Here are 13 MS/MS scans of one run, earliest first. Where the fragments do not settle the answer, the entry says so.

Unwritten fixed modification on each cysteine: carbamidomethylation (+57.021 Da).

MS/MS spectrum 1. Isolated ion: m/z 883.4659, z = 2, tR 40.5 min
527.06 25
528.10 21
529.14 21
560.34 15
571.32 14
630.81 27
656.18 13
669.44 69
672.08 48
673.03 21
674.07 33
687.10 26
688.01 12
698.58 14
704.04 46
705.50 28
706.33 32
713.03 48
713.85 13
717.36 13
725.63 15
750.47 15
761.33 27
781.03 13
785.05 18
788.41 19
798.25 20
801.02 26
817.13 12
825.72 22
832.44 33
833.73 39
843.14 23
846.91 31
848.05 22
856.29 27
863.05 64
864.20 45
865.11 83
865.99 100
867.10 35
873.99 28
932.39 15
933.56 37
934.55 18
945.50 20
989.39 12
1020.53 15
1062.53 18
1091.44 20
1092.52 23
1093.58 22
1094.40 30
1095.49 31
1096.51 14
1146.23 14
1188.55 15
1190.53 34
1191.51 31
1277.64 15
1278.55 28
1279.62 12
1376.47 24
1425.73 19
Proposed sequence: LGAVPHGLSTDSEVVQR picked at isotope +1
Reliability: confident, 99%
Modified residues: none
Molecular formula: C75H125N23O26
Intensity explained: 14%
Fragment annotation:
717.36	y6
1020.53	y9 +STD
1190.53	y11 +GL
713.03	y13(2+) +PH
832.44	y7 or b9
933.56	y8 or b10
873.99	precursor-H2O(2+)
1191.51	y11 M+1

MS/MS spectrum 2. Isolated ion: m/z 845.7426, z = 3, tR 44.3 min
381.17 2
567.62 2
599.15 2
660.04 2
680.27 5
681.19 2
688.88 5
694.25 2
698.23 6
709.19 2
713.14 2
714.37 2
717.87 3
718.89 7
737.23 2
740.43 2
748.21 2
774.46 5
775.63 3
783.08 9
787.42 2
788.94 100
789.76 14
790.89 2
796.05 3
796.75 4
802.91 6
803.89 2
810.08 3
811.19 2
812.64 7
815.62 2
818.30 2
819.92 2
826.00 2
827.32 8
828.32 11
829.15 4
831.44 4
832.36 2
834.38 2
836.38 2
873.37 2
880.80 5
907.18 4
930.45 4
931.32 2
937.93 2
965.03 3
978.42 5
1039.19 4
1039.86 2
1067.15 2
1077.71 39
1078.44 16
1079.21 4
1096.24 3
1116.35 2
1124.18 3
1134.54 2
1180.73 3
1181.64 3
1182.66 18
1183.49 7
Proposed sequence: VAPLPEDRPAEDGAGEGVNEQDLR picked at isotope +1
Reliability: confident, 99%
Modified residues: none
Molecular formula: C105H168N32O41
Intensity explained: 52%
Fragment annotation:
774.46	y6
930.45	y8 +GV
907.18	y17(2+)
1077.71	y20(2+) +PED
1182.66	y22(2+) +PL
788.94	y22(3+)
802.91	b16(2+)
831.44	b17(2+) +G
1124.18	b22(2+)
1180.73	b23(2+) +L
783.08	y22-H2O(3+) or y22-NH3(3+)
775.63	y6 M+1
931.32	y8 M+1

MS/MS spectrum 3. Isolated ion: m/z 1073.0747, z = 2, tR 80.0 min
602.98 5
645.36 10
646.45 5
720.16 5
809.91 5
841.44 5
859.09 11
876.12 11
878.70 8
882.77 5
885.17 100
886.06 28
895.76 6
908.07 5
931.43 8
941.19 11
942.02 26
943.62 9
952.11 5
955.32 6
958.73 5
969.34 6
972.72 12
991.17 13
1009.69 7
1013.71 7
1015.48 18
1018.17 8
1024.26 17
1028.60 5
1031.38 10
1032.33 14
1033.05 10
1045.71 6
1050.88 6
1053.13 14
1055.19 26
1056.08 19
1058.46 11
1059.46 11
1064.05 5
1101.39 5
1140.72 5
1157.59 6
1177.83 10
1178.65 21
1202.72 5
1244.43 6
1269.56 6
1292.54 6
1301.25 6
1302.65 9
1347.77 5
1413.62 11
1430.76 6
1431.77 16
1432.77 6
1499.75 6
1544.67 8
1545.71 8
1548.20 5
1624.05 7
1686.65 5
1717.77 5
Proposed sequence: VYLPAGIESGVDGQIWQLAK picked at isotope +1
Reliability: probable, 90%
Modified residues: none
Molecular formula: C99H154N24O29
Intensity explained: 27%
Fragment annotation:
645.36	y5
943.62	y8 +GQI
1058.46	y9 +D
1157.59	y10 +V
1430.76	y13 +ESG
885.17	y17(2+)
1499.75	b15
1413.62	y13-NH3
876.12	y17-H2O(2+)
969.34	b10-H2O
646.45	y5 M+1

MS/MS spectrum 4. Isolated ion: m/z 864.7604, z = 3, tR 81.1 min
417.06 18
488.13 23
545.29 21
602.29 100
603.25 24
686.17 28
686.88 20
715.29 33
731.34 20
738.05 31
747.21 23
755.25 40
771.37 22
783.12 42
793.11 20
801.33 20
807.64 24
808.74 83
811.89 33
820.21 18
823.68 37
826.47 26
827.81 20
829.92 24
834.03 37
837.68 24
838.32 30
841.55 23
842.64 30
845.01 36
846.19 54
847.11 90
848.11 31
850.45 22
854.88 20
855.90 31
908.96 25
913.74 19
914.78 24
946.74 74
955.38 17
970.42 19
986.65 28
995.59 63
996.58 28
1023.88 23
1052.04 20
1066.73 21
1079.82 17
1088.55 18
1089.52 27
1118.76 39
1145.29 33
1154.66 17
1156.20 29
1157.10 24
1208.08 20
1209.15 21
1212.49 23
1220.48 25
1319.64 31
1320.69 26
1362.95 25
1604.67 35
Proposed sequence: ELIDMYSGPDVVTAIQQEGELQR picked at isotope +1
Reliability: probable, 90%
Modified residues: none
Molecular formula: C111H179N29O40S
Intensity explained: 29%
Fragment annotation:
545.29	y4
731.34	y6 +EG
686.17	y12(2+)
1118.76	y20(2+)
1220.48	b11
1319.64	b12 +V
1604.67	b15 +TAI
1023.88	b19(2+)
1088.55	b20(2+) +E
1145.29	b21(2+) +L
1209.15	b22(2+) +Q
970.42	y8-NH3
1154.66	y10-NH3
1052.04	y19-H2O(2+)
602.29	y5 or b5
986.65	b18-H2O(2+) or y18-H2O(2+)
995.59	y18(2+) or b18(2+)
1320.69	b12 M+1

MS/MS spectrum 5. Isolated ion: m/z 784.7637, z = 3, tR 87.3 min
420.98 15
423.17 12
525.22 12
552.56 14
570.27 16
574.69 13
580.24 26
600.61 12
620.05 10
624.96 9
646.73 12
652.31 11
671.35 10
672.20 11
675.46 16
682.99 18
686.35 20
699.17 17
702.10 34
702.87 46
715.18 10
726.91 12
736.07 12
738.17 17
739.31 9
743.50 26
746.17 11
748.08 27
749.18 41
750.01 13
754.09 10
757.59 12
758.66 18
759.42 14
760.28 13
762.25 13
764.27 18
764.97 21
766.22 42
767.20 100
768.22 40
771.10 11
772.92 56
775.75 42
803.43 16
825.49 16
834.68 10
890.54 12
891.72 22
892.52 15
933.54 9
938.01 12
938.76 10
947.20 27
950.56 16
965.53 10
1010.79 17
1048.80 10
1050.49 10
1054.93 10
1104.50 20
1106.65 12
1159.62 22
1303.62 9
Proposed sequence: VGSVNIPLGLVGSPMQMVLQNAK
Reliability: probable, 90%
Modified residues: none
Molecular formula: C103H178N28O30S2
Mass error: -0.5 ppm
Intensity explained: 22%
Fragment annotation:
672.20	y6
803.43	y7 +M
1159.62	y10 +PMQ
1303.62	y12 +GS
652.31	y12(2+)
702.10	y13(2+) +V
758.66	y14(2+) +L
570.27	b6
950.56	b10
525.22	b11(2+) +V
1106.65	b12 +G
775.75	b16(2+)
890.54	b18(2+) +MV
947.20	b19(2+) +L
933.54	b10-NH3

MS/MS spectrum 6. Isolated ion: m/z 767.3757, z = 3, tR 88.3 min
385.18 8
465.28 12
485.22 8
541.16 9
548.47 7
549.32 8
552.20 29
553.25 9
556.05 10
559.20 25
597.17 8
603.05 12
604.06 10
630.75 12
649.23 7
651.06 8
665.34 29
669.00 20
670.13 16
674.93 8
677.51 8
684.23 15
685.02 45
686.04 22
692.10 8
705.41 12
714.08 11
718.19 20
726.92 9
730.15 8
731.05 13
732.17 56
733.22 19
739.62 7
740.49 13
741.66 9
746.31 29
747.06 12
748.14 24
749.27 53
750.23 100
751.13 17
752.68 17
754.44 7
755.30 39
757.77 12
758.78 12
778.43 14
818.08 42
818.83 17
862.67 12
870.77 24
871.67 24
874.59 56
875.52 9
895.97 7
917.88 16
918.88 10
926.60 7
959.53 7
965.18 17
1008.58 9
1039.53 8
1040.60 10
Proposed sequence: EMGLQPDVNLYNFLISTCGK picked at isotope +1
Reliability: probable, 90%
Modified residues: only the fixed ones
Molecular formula: C101H159N25O32S2
Intensity explained: 25%
Fragment annotation:
465.28	y4
552.20	y5 +S
665.34	y6 +I
778.43	y7 +L
1039.53	y9 +NF
559.20	b5
549.32	b10(2+)
630.75	b11(2+) +Y
818.08	b14(2+) +NFL
874.59	b15(2+) +I
917.88	b16(2+) +S
649.23	y11-H2O(2+)
754.44	b7-NH3
959.53	b17-H2O(2+)
553.25	y5 M+1

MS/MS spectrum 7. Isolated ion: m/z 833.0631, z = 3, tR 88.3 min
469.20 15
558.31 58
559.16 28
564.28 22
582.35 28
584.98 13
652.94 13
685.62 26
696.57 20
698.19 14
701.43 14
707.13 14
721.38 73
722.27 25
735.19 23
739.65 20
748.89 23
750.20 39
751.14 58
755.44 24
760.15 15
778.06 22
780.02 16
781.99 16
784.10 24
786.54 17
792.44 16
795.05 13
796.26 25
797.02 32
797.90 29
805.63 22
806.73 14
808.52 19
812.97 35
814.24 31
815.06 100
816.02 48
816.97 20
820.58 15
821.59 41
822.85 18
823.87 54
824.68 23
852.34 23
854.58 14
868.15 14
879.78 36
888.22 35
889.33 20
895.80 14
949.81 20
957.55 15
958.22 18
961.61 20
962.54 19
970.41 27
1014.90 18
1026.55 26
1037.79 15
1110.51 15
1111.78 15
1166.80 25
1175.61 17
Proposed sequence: ELLLLENDM[+15.9949]NALEEMYPQGEK picked at isotope +2
Reliability: possible, 60%
Other contenders: ELLLLENDMNALEEM[+15.9949]YPQGEK picked at isotope +2 - unlikely, 20%
Fragment annotation for the leading candidate:
558.31	y5
721.38	y6 +Y
852.34	y7 +M
1110.51	y9 +EE
957.55	y16(2+)
469.20	b4
582.35	b5 +L
888.22	b15(2+)
559.16	y5 M+1
722.27	y6 M+1

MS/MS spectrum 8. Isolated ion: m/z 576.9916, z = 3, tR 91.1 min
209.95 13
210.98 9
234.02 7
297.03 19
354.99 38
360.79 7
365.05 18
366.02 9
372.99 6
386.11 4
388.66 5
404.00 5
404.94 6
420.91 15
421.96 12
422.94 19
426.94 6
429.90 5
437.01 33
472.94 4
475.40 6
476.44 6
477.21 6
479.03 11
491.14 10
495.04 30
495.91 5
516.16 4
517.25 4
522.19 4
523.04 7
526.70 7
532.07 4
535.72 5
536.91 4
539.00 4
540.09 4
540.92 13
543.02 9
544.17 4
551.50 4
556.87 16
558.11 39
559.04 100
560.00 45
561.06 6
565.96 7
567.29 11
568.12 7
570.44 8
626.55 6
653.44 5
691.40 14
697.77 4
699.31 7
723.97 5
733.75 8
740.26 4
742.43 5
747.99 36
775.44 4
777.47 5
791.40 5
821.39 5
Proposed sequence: not identified

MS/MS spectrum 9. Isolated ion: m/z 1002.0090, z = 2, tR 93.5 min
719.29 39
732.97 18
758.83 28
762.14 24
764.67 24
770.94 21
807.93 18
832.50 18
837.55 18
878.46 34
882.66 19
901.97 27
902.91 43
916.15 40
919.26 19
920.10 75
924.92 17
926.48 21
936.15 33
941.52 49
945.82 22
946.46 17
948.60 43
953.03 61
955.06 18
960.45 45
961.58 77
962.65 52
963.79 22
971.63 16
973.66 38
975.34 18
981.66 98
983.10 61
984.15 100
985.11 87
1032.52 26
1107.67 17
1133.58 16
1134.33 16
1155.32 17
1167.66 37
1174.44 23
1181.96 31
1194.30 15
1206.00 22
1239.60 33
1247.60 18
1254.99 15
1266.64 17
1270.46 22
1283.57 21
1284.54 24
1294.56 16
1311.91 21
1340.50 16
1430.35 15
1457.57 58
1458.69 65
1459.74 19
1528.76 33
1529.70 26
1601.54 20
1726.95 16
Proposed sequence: MNDIAPNLTSLIGEMVGAR picked at isotope +1
Reliability: probable, 90%
Modified residues: none
Molecular formula: C84H144N24O28S2
Intensity explained: 18%
Fragment annotation:
719.29	y7
832.50	y8 +I
1032.52	y10 +SL
1133.58	y11 +T
1457.57	y14 +PNL
1528.76	y15 +A
936.15	y18(2+) +NDI
1283.57	b12
1340.50	b13 +G
1266.64	b12-NH3
1458.69	y14 M+1
1529.70	y15 M+1

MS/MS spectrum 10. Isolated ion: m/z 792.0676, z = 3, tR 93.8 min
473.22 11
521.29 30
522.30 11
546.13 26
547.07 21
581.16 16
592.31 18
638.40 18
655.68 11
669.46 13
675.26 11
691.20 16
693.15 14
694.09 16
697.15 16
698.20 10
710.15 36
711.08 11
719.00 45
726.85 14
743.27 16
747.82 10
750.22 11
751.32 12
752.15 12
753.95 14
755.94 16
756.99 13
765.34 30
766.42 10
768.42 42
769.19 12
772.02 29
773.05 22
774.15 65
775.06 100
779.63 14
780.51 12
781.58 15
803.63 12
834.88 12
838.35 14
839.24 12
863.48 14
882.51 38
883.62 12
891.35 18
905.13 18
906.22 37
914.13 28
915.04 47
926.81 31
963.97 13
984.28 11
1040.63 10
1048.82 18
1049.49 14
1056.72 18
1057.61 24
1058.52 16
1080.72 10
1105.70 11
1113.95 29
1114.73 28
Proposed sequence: FEAVVPFMGESVTDGTLANFLK picked at isotope +2
Reliability: possible, 60%
Other contenders: ASSSSSSATRLRHYDVFLSFR - unlikely, 10%
Fragment annotation for the leading candidate:
521.29	y4
592.31	y5 +A
863.48	y8 +GTL
914.13	y17(2+)
1048.82	y20(2+) +AVV
546.13	b5
926.81	b18(2+)
775.06	b15-H2O(2+)
522.30	y4 M+1

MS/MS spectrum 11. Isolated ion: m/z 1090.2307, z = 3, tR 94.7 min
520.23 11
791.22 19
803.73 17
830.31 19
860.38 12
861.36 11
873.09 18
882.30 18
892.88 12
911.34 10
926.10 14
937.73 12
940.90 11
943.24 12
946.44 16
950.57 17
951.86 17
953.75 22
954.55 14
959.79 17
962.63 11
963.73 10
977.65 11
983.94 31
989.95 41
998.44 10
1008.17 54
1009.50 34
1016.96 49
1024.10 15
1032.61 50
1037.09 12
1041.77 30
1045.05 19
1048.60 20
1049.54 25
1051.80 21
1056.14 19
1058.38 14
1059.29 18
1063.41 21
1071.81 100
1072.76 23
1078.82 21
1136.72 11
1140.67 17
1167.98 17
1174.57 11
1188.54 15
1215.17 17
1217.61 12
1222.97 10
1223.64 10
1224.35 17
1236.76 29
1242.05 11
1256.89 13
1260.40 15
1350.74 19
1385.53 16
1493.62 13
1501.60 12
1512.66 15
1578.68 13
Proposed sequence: GQGTGPVLIVTLVDPETESSINAAMLEEGLAR picked at isotope +1
Reliability: possible, 55%
Fragment annotation:
1174.57	y11
911.34	y17(2+)
959.79	y18(2+) +P
1016.96	y19(2+) +D
1222.97	y23(2+)
1136.72	b12
1350.74	b14 +VD
1008.17	y19-H2O(2+)

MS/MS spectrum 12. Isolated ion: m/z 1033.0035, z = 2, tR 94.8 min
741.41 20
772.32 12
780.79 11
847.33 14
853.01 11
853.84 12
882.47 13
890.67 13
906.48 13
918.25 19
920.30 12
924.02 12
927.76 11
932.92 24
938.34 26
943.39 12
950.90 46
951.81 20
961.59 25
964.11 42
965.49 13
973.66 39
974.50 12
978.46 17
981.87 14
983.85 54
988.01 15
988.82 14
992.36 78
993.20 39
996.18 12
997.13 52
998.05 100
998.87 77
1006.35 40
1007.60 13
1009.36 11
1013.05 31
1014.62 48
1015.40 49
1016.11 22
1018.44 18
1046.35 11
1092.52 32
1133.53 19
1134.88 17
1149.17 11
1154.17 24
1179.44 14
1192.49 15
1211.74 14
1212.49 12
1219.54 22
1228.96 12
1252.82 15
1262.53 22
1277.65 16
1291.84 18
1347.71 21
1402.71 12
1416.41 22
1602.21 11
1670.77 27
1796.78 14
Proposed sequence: unknown

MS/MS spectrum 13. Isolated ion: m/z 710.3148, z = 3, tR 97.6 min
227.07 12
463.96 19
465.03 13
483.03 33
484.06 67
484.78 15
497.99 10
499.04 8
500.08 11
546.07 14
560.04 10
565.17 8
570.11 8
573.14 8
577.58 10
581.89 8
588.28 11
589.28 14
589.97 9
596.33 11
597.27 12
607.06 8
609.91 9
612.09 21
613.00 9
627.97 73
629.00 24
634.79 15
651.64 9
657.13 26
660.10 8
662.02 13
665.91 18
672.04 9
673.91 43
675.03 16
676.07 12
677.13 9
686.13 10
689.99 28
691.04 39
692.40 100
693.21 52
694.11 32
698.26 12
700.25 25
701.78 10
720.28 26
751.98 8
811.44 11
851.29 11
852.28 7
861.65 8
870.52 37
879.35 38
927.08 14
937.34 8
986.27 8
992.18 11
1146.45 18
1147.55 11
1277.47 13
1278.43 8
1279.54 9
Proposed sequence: SGLIDDMGIEDMMMEALEK picked at isotope +1
Reliability: likely, 70%
Fragment annotation:
589.28	y5
720.28	y6 +M
851.29	y7 +M
879.35	y15(2+)
1146.45	b11
1277.47	b12 +M
870.52	b16(2+)
927.08	b17(2+) or y16-H2O(2+)
852.28	y7 M+1
1147.55	b11 M+1
1278.43	b12 M+1

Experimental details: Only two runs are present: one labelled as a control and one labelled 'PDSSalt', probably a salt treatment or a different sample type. Cleavage enzyme: trypsin. MS/MS fragmentation: CID. Low-resolution MS/MS; allow 0.5 m/z on fragment masses.